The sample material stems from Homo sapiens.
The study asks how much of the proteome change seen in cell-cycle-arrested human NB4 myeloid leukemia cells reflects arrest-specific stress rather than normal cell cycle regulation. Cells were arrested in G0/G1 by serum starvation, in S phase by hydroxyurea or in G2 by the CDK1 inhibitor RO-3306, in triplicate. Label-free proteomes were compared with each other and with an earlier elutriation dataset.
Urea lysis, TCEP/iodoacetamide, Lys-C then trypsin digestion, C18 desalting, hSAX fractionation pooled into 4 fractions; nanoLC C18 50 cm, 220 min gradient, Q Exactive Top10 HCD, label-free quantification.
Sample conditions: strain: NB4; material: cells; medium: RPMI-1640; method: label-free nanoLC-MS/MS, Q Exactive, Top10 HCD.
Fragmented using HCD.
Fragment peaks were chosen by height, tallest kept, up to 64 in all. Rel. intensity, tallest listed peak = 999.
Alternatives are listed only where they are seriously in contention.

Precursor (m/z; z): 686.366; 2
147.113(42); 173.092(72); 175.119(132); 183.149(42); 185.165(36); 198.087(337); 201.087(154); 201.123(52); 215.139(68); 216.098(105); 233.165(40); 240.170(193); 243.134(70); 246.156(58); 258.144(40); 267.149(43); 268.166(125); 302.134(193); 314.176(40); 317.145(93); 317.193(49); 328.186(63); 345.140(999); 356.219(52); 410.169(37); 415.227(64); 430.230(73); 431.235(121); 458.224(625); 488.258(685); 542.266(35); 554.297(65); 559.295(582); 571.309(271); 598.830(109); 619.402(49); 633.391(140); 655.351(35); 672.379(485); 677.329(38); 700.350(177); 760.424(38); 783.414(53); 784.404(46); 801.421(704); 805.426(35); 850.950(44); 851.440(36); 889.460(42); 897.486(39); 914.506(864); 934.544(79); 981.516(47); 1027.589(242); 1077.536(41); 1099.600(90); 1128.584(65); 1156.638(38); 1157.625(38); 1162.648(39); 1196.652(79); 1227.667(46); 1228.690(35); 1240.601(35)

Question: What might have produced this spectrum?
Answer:
  [Carbamyl]-TAEILELAGNAAR [secure]

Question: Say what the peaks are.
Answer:
m/z 175.119: y1 +R
m/z 246.156: y2 +A
m/z 317.193: y3 +A
m/z 431.235: y4 +N
m/z 488.258: y5 +G
m/z 559.295: y6 +A
m/z 672.379: y7 +L
m/z 801.421: y8 +E
m/z 914.506: y9 +L
m/z 1027.589: y10 +I
m/z 1156.638: y11 +E
m/z 1227.667: y12 +A
m/z 216.098: b2 +[Carbamyl]-TA
m/z 345.140: b3 +E
m/z 458.224: b4 +I
m/z 571.309: b5 +L
m/z 700.350: b6 +E
m/z 542.266: y6-NH3
m/z 655.351: y7-NH3
m/z 783.414: y8-H2O
m/z 897.486: y9-NH3
m/z 198.087: b2-H2O
m/z 317.145: a3
m/z 430.230: a4
m/z 173.092: int AE-CO
m/z 201.087: int AE
m/z 215.139: int EI-CO
m/z 243.134: int EI
m/z 356.219: int EIL

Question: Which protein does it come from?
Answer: Histone H2A type 1-B/E (H2AC4, P04908), residues 60 to 72; number of other genes with the same peptide: 12.

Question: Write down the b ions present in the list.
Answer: b2, b3, b4, b5 and b6.

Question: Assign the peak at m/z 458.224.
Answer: The m/z 458.224 peak is b4, meaning the first 4 residues (TAEI), charge 1+.

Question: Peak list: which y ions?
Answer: y1, y2, y3, y4, y5, y6, y7, y8, y9, y10, y11 and y12.